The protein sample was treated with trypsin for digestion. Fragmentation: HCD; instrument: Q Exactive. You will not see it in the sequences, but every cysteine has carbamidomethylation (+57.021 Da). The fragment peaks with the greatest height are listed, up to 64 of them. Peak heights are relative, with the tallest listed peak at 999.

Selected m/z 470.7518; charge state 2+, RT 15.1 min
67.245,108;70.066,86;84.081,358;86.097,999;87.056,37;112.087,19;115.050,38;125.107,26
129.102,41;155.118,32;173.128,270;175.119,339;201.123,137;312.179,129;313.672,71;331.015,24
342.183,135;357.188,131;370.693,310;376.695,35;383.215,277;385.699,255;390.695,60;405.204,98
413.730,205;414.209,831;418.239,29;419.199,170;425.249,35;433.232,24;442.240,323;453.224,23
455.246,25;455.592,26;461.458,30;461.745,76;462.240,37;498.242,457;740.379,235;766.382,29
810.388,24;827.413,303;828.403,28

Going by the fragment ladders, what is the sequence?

Precursor m/z = 470.7518, charge = 2+, neutral mass = 939.489 Da.

Stepping through the y ions from the C-terminus, beginning from water plus a proton (19.018):
y1 175.119: +156.101 = R
y2 312.179: +137.060 = H
y3 383.215: +71.036 = A
y4 498.242: +115.027 = D
y ion 740.379: +242.137 = a gap (could be E + L/I, or K + N, in either order)
y ion 827.413: +87.034 = S
Going from the last y ion to the whole peptide (MH+): 113.08 = L/I

Take a proton (1.007) as the start and read the b series from the N-terminus:
b2 201.123: +200.116 = a gap (could be L/I + S, or T + V, in either order)
b ion 766.382: +565.259 = an open gap
Subtracting water and the last b ion from MH+: 156.10 = R

These steps get as far as LS[gap 242.137]DAHR, leaving the gaps open. Mass does not tell L from I, so L stands for either.

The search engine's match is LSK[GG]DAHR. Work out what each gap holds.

242.137 Da is K[GG], whose residues add up to 242.138.
Calculated mass 939.489 Da; observed 939.489 Da.

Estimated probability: 0.99
Identified fragments: y1 = 175.119, y2 = 312.179, y3 = 383.215, y4 = 498.242, y5 = 740.379, y5++ = 370.693, y6 = 827.413, y6++ = 414.209, b2 = 201.123, b6 = 766.382, y6-NH3 = 810.388, y6-H2O++ = 405.204, b3-H2O = 425.249, a2 = 173.128, precursor-H2O++ = 461.745, precursor-NH3++ = 462.240, Imm-L/I = 86.097, Imm-R-NH3 = 112.087